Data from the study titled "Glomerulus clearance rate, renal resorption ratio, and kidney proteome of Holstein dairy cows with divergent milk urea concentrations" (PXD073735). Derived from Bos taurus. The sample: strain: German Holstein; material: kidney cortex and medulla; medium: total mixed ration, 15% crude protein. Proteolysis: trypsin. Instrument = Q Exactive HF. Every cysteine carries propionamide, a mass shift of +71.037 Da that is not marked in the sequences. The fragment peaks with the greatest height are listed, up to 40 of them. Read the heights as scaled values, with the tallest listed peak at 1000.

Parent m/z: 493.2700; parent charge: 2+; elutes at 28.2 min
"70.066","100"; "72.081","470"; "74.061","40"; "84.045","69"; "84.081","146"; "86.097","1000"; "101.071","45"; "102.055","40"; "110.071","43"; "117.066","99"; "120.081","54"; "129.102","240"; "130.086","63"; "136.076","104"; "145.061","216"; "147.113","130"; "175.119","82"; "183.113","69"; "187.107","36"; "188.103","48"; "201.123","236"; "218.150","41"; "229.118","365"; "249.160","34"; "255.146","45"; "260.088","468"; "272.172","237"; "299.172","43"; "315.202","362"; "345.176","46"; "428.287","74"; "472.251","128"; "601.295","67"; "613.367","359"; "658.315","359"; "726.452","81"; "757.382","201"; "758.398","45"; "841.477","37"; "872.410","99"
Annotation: 147.113: y1, 218.150: y2, 315.202: y3, 428.287: y4, 613.367: y6, 726.452: y7, 841.477: y8, 145.061: b2, 260.088: b3, 129.102: y1-H2O, 130.086: y1-NH3, 201.123: y2-NH3, 117.066: a2, 229.118: int(DL), 299.172: int(LGQ), 70.066: imm. P, 84.045: imm. Q-NH3, 84.081: imm. K-NH3, 86.097: imm. L/I, 101.071: imm. Q
ID: SGDLGQLPAK (confidence 99%)
Mods: none | Molecular formula: C42H72N12O15 | Calculated monoisotopic mass: 984.5240 Da | Bonds covered: 7 of 9 | Termini: one end was not made by the enzyme | Order not shown by the fragments: S1-G2, G5-Q6